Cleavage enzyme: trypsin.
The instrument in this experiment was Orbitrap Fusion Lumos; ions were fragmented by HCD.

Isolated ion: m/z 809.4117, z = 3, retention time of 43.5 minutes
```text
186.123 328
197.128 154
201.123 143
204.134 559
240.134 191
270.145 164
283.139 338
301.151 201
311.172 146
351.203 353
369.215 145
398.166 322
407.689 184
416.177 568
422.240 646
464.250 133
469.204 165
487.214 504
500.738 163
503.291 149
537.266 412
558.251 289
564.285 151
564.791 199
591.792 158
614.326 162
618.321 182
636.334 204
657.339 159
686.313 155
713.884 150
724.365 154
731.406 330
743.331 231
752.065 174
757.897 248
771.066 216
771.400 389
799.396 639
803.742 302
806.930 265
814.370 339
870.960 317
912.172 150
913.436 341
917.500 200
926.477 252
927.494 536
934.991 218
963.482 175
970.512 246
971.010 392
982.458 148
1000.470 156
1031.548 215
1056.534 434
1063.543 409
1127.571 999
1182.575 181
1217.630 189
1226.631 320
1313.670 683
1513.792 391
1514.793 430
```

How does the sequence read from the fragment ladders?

In neutral form, the 3+ precursor at m/z 809.4117 has a mass of 2425.213 Da.

y series | from C-terminus | start H2O + H+ (19.018):
y2 204.134: +185.116 = a mass that would fit G + K
y3 351.203: +147.069 = F
y4 422.240: +71.037 = A
y5 537.266: +115.026 = D
y6 636.334: +99.068 = V
y7 799.396: +163.062 = Y
y8 927.494: +128.098 = K
y9 1056.534: +129.040 = E
y10 1127.571: +71.037 = A
y11 1226.631: +99.060 = V
y12 1313.670: +87.039 = S
y14 1513.792: +200.122 = a mass that would fit L/I + S, or T + V
Beyond the last y ion, up to the whole peptide (MH+): 912.43 = residues not identified by this step

We read the b series from the N-terminus, starting from a proton (1.007):
b? 301.151: +300.144 = residues not identified by this step
b? 416.177: +115.026 = D
b? 487.214: +71.037 = A
b? 558.251: +71.037 = A
b? 686.313: +128.062 = Q
b? 743.331: +57.018 = G
b? 814.370: +71.039 = A
b? 913.436: +99.066 = V
b? 1000.470: +87.034 = S

Given the precursor mass, the b ion at 1000.470 and the y ion at 1313.670 break bonds that are 113.09 apart: L/I

These steps get as far as [300.144 Da]DAAQGAVSLSVAEKYVDAF[185.116 Da], leaving the gaps open. Leu and Ile weigh the same, so both are written L.

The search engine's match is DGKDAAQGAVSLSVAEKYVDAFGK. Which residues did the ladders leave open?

300.144: DGK, 300.143 by calculation
185.116: GK, 185.116 by calculation
Calculated mass 2425.213 Da; observed 2425.213 Da.

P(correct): 0.99
Annotated peaks: y2+ 204.134, y3+ 351.203, y4+ 422.240, y5+ 537.266, y6+ 636.334, y7+ 799.396, y8+ 927.494, y8++ 464.250, y9+ 1056.534, y10+ 1127.571, y10++ 564.285, y11+ 1226.631, y12+ 1313.670, y12++ 657.339, y13++ 713.884, y14+ 1513.792, y15++ 806.930, y17++ 870.960, y18++ 934.991, y19++ 970.512, y21++ 1063.543, y22+++ 752.065, y23+++ 771.066, b3+ 301.151, b4+ 416.177, b5+ 487.214, b6+ 558.251, b7+ 686.313, b8+ 743.331, b9+ 814.370, b9++ 407.689, b10+ 913.436, b11+ 1000.470, b11++ 500.738, y2-H2O+ 186.123, y6-H2O+ 618.321, y18-NH3++ 926.477, b3-H2O+ 283.139, b4-H2O+ 398.166, b5-H2O+ 469.204, b11-H2O+ 982.458, b13-H2O+ 1182.575, b13-H2O++ 591.792, parent-NH3+++ 803.742, internal-SL 201.123, y10++ iso1 564.791, y23+++ iso1 771.400, y19++ iso1 971.010, y14+ iso1 1514.793
Likely co-fragmented peptide: LTADWNSVIDTNLR/2 at m/z 809.42, with y4+ 503.291, y6+ 731.406, y8+ 917.500, y9+ 1031.548, y10+ 1217.630